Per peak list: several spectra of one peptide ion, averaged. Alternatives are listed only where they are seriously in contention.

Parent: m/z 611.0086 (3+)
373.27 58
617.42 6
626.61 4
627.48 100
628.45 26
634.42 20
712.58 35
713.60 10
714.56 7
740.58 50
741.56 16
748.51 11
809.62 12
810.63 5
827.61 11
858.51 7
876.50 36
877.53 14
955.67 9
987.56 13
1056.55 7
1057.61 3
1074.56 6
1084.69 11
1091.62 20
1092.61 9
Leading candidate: IRIPFISQELNFPEK
Est. probability: 99%
Close rivals: n/a
PTMs: none | Theoretical neutral mass: 1830.0040 Da | Intensity explained: 92% | Backbone bonds with an ion: 7 of 14
Fragment matches: 373.27 -> y3+, 617.42 -> y5-NH3+, 627.48 -> b5+, 628.45 -> b5+ isotope, 634.42 -> y5+, 712.58 -> a6+, 740.58 -> b6+, 741.56 -> b6+ isotope, 809.62 -> b7-H2O+, 810.63 -> b7-H2O+ isotope, 827.61 -> b7+, 858.51 -> y7-H2O+, 876.50 -> y7+, 877.53 -> y7+ isotope, 955.67 -> b8+, 987.56 -> y8-NH3+, 1074.56 -> y9-NH3+, 1084.69 -> b9+, 1091.62 -> y9+, 1092.61 -> y9+ isotope

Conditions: The origin of the sample is Zea mays. The method of fragmentation was HCD. Expect fragment mass errors of up to 0.5 m/z.